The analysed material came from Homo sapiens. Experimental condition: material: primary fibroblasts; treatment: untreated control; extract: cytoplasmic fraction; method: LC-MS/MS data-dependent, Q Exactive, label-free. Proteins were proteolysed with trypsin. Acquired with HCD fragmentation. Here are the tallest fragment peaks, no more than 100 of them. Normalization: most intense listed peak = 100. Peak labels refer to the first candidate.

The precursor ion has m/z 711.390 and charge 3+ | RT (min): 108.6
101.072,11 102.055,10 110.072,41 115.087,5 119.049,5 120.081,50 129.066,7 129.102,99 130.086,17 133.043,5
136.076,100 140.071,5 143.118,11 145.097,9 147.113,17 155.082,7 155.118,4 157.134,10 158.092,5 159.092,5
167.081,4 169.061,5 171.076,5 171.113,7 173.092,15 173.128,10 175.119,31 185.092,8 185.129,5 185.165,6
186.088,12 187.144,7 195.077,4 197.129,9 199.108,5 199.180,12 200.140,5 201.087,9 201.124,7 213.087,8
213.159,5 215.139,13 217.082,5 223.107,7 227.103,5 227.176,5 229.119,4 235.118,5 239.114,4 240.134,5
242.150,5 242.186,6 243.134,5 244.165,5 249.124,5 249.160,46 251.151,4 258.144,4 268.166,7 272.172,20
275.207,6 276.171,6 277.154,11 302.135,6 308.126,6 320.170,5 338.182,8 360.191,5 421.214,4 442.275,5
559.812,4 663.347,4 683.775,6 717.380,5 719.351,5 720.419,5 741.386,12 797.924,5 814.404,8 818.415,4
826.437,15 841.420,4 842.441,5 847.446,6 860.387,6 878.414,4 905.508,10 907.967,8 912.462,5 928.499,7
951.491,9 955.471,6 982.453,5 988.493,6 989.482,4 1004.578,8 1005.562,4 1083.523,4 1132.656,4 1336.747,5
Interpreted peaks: {"147.113": "y1 +K", "275.207": "y2 +K", "720.419": "y7", "905.508": "y9 +NA", "1004.578": "y10 +V", "1132.656": "y11 +K", "1336.747": "y13 +GF", "842.441": "y16++ +EAF", "928.499": "y18++ +TA", "277.154": "b2 +YL", "129.102": "y1-H2O", "130.086": "y1-NH3", "360.191": "b3-H2O", "982.453": "b9-H2O", "741.386": "b14-H2O++", "249.160": "a2", "302.135": "int(TAE)", "102.055": "imm. E", "120.081": "imm. F", "136.076": "imm. Y"}
Likeliest peptide: YLTAEAFGFKVNASASSLKK
Match confidence: 90%
Other contenders: none
Elemental formula: C98H154N24O29; Calculated mass: 2131.1314 Da; Intensity explained: 43%; Bonds covered: 9 of 19; Protein: Fascin (FSCN1, Q16658); Residues: 23-42; Protein's organism: Homo sapiens; Precursor neutral mass: 2131.148 Da; Residues whose order the peaks leave open: Y1-L2, T3-A4, E5-F7, G8-F9, N12-A13, S14-L18